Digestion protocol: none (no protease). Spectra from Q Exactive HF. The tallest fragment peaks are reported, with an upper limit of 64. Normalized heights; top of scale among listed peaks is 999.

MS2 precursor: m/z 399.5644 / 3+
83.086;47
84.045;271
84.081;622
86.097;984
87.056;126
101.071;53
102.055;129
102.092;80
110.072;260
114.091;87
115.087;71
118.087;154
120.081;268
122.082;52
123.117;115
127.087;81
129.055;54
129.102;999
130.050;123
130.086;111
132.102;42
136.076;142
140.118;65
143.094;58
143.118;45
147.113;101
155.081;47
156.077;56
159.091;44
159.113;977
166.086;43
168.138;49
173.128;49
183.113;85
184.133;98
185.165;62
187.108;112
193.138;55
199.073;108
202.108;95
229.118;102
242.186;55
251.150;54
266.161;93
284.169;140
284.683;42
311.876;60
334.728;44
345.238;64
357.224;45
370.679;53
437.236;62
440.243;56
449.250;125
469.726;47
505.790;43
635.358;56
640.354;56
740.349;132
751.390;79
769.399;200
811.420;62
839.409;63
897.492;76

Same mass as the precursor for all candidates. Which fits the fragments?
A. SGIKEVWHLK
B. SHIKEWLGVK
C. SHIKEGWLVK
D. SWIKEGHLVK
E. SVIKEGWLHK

Answer: E
Matched b and y ion counts: 1 for A, 1 for B, 1 for C, 1 for D and 8 for E.

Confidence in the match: 0.99
Interpreted peaks: 129.102 = y1-H2O, 86.097 = L/I immonium, 159.113 = a2, 84.081 = K-NH3 immonium, 84.045 = E-H2O immonium, 110.072 = H immonium, 769.399 = y6, 284.169 = y2, 102.055 = E immonium, 449.250 = y7(2+), 187.108 = b2, 130.086 = y1-NH3, 147.113 = y1, 266.161 = y2-H2O, 751.390 = y6-H2O, 897.492 = y7, 640.354 = y5, 440.243 = y7-H2O(2+), 159.091 = W immonium, 505.790 = y8(2+)